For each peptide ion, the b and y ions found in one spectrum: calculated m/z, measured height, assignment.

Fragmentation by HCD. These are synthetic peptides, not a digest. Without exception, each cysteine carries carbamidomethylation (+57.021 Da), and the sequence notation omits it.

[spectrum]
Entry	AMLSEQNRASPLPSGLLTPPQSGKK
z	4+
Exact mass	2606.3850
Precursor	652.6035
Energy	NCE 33
| m/z (Th) | relative abundance (%) | ion |
| :-: | :-: | :-: |
| 147.113 | 3 | y1 |
| 183.111 | 1 | y5+++ |
| 203.085 | 39 | b2 |
| 316.169 | 5 | b3 |
| 322.690 | 2 | y6++ |
| 332.229 | 1 | y3 |
| 371.216 | 33 | y7++ |
| 403.201 | 2 | b4 |
| 419.261 | 3 | y4 |
| 421.740 | 7 | y8++ |
| 544.761 | 1 | b10++ |
| 547.320 | 2 | y5 |
| 563.335 | 1 | y11++ |
| 593.288 | 3 | b11++ |
| 644.373 | 17 | y6 |
| 649.830 | 2 | b12++ |
| 655.377 | 26 | y13++ |
| 698.356 | 1 | b13++ |
| 741.425 | 100 | y7 |
| 760.446 | 4 | y15++ |
| 764.748 | 3 | y22+++ |
| 770.383 | 4 | b15++ |
| 774.345 | 2 | b7 |
| 802.443 | 3 | y23+++ |
| 826.925 | 3 | b16++ |
| 842.473 | 42 | y8 |
| 955.557 | 17 | y9 |
| 1001.483 | 1 | b9 |
| 1088.515 | 4 | b10 |
| 1125.663 | 4 | y11 |
| 1212.695 | 4 | y12 |
| 1298.652 | 7 | b12 |
| 1309.747 | 10 | y13 |

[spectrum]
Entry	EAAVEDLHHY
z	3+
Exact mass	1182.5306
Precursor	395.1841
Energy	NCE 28
| m/z (Th) | relative abundance (%) | ion |
| :-: | :-: | :-: |
| 182.081 | 45 | y1 |
| 201.087 | 8 | b2 |
| 228.603 | 4 | y3++ |
| 272.124 | 4 | b3 |
| 285.145 | 26 | y4++ |
| 319.140 | 82 | y2 |
| 342.659 | 12 | y5++ |
| 371.193 | 3 | b4 |
| 407.180 | 50 | y6++ |
| 456.199 | 56 | y3 |
| 456.714 | 69 | y7++ |
| 492.233 | 24 | y8++ |
| 500.235 | 12 | b5 |
| 527.751 | 3 | y9++ |
| 569.283 | 25 | y4 |
| 684.310 | 70 | y5 |
| 813.353 | 100 | y6 |
| 912.421 | 6 | y7 |

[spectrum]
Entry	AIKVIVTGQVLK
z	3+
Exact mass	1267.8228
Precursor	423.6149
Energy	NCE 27
| m/z (Th) | relative abundance (%) | ion |
| :-: | :-: | :-: |
| 147.113 | 11 | y1 |
| 185.128 | 9 | b2 |
| 244.166 | 1 | y4++ |
| 260.197 | 13 | y2 |
| 263.192 | 2 | b5++ |
| 272.676 | 1 | y5++ |
| 312.726 | 1 | b6++ |
| 313.223 | 5 | b3 |
| 323.200 | 12 | y6++ |
| 359.265 | 11 | y3 |
| 363.250 | 2 | b7++ |
| 372.734 | 2 | y7++ |
| 391.760 | 1 | b8++ |
| 412.292 | 28 | b4 |
| 487.324 | 7 | y4 |
| 525.376 | 62 | b5 |
| 542.858 | 9 | y10++ |
| 544.345 | 52 | y5 |
| 624.444 | 14 | b6 |
| 645.393 | 100 | y6 |
| 725.492 | 1 | b7 |
| 744.461 | 11 | y7 |
| 857.545 | 4 | y8 |
| 910.572 | 2 | b9 |
| 956.614 | 3 | y9 |

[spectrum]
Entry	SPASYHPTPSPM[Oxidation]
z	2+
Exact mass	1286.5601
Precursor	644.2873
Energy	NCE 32
| m/z (Th) | relative abundance (%) | ion |
| :-: | :-: | :-: |
| 166.053 | 16 | y1 |
| 185.092 | 11 | b2 |
| 256.129 | 5 | b3 |
| 263.106 | 100 | y2 |
| 343.161 | 2 | b4 |
| 350.138 | 4 | y3 |
| 421.196 | 1 | b8++ |
| 447.191 | 9 | y4 |
| 469.722 | 1 | b9++ |
| 506.225 | 2 | b5 |
| 513.238 | 1 | b10++ |
| 548.238 | 1 | y5 |
| 561.764 | 2 | b11++ |
| 600.771 | 2 | y11++ |
| 643.283 | 22 | b6 |
| 645.291 | 5 | y6 |
| 740.336 | 2 | b7 |
| 782.350 | 2 | y7 |
| 841.384 | 11 | b8 |
| 938.437 | 4 | b9 |
| 945.413 | 2 | y8 |
| 1025.469 | 20 | b10 |
| 1032.446 | 5 | y9 |
| 1103.483 | 5 | y10 |

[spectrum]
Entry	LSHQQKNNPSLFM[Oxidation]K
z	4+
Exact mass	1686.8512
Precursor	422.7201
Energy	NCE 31
| m/z (Th) | relative abundance (%) | ion |
| :-: | :-: | :-: |
| 147.113 | 46 | y1 |
| 201.123 | 19 | b2 |
| 294.148 | 66 | y2 |
| 338.182 | 9 | b3 |
| 369.696 | 38 | y6++ |
| 418.722 | 31 | b7++ |
| 441.217 | 91 | y3 |
| 466.241 | 7 | b4 |
| 475.744 | 100 | b8++ |
| 524.270 | 7 | b9++ |
| 554.301 | 85 | y4 |
| 567.786 | 19 | b10++ |
| 594.299 | 20 | b5 |
| 641.333 | 37 | y5 |
| 738.385 | 19 | y6 |

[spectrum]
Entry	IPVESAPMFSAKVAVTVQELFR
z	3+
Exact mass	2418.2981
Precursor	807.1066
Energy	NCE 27
| m/z (Th) | relative abundance (%) | ion |
| :-: | :-: | :-: |
| 175.119 | 22 | y1 |
| 211.144 | 49 | b2 |
| 310.213 | 13 | b3 |
| 439.255 | 12 | b4 |
| 564.314 | 12 | y4 |
| 597.324 | 8 | b6 |
| 645.382 | 9 | y11++ |
| 679.363 | 22 | b13++ |
| 692.373 | 21 | y5 |
| 714.881 | 18 | b14++ |
| 764.416 | 10 | b15++ |
| 791.441 | 25 | y6 |
| 797.951 | 9 | y14++ |
| 825.417 | 9 | b8 |
| 892.489 | 52 | y7 |
| 911.998 | 88 | y16++ |
| 928.503 | 11 | b18++ |
| 972.486 | 10 | b9 |
| 991.032 | 49 | y18++ |
| 991.557 | 100 | y8 |
| 1055.554 | 92 | y19++ |
| 1062.594 | 83 | y9 |
| 1105.088 | 92 | y20++ |
| 1130.555 | 17 | b11 |
| 1153.614 | 26 | y21++ |
| 1161.663 | 49 | y10 |
| 1289.758 | 10 | y11 |

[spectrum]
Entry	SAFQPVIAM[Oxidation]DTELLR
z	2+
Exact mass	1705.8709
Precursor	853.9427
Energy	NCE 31
| m/z (Th) | relative abundance (%) | ion |
| :-: | :-: | :-: |
| 159.076 | 10 | b2 |
| 175.119 | 9 | y1 |
| 288.203 | 3 | y2 |
| 306.145 | 29 | b3 |
| 401.287 | 5 | y3 |
| 434.203 | 10 | b4 |
| 447.223 | 1 | y7++ |
| 482.742 | 2 | y8++ |
| 530.330 | 2 | y4 |
| 531.256 | 3 | b5 |
| 539.284 | 3 | y9++ |
| 588.818 | 1 | y10++ |
| 630.325 | 4 | b6 |
| 631.377 | 17 | y5 |
| 637.345 | 37 | y11++ |
| 701.374 | 1 | y12++ |
| 743.409 | 2 | b7 |
| 746.404 | 10 | y6 |
| 814.446 | 1 | b8 |
| 893.440 | 15 | y7 |
| 964.477 | 42 | y8 |
| 1077.561 | 28 | y9 |
| 1176.629 | 7 | y10 |
| 1273.682 | 100 | y11 |
| 1401.741 | 3 | y12 |

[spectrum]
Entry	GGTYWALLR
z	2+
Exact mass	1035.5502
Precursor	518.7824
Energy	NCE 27
| m/z (Th) | relative abundance (%) | ion |
| :-: | :-: | :-: |
| 115.050 | 1 | b2 |
| 175.119 | 8 | y1 |
| 216.098 | 13 | b3 |
| 288.203 | 12 | y2 |
| 329.705 | 3 | y5++ |
| 379.161 | 5 | b4 |
| 401.287 | 16 | y3 |
| 411.237 | 7 | y6++ |
| 461.761 | 2 | y7++ |
| 472.324 | 61 | y4 |
| 565.241 | 6 | b5 |
| 636.278 | 2 | b6 |
| 658.404 | 100 | y5 |
| 749.362 | 1 | b7 |
| 821.467 | 23 | y6 |
| 922.515 | 3 | y7 |

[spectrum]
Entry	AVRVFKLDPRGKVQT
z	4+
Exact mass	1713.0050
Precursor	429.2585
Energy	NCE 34
| m/z (Th) | relative abundance (%) | ion |
| :-: | :-: | :-: |
| 120.066 | 8 | y1 |
| 171.113 | 3 | b2 |
| 248.124 | 3 | y2 |
| 327.214 | 12 | b3 |
| 344.709 | 1 | y6++ |
| 351.227 | 3 | b6++ |
| 393.235 | 100 | y7++ |
| 407.769 | 12 | b7++ |
| 426.282 | 7 | b4 |
| 465.282 | 45 | b8++ |
| 573.351 | 25 | b5 |
| 684.417 | 2 | b12++ |
| 701.446 | 20 | b6 |
| 785.463 | 1 | y7 |
| 814.530 | 1 | b7 |
| 929.557 | 2 | b8 |

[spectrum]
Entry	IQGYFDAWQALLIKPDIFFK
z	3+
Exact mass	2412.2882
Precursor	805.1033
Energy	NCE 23
| m/z (Th) | relative abundance (%) | ion |
| :-: | :-: | :-: |
| 147.113 | 6 | y1 |
| 242.150 | 46 | b2 |
| 299.171 | 8 | b3 |
| 462.235 | 7 | b4 |
| 554.334 | 2 | y4 |
| 766.413 | 3 | y6 |
| 809.971 | 2 | y13++ |
| 894.508 | 5 | y7 |
| 903.003 | 11 | y15++ |
| 976.538 | 27 | y16++ |
| 987.030 | 5 | b17++ |
| 1058.069 | 5 | y17++ |
| 1086.580 | 100 | y18++ |
| 1150.609 | 6 | y19++ |